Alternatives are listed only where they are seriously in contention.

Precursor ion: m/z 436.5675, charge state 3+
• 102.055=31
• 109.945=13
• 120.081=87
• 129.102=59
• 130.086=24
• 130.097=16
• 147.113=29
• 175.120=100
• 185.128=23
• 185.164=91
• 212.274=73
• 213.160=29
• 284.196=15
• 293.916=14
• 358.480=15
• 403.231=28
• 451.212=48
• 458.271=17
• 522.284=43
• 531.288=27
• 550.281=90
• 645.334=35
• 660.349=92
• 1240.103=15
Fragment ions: 175.120 y1, 403.231 y3, 451.212 b3, 522.284 a4, 531.288 y4, 550.281 b4, 645.334 y5
Putative IDs: {"RMYVLNQLDR": "99%"}
PTMs: none
Chemical formula: C56H94N18O16S
Explained intensity: 37%
Protein match: Surfactin synthase subunit 2 (srfAB, Q04747)
Protein positions: 2105-2114
Organism: Bacillus subtilis

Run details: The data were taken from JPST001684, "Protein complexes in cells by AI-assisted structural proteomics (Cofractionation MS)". In terms of species, the sample is from Bacillus subtilis subsp. subtilis str. 168. B. subtilis 168 cells crosslinked in cell with DSSO or untreated, lysed, native size-exclusion co-fractionation, trypsin digestion, C18 cleanup; label-free LC-MS/MS on Q Exactive HF with Ultimate 3000, 90 min gradient; MaxQuant peak lists. Sample conditions: strain: 168. enzyme=trypsin.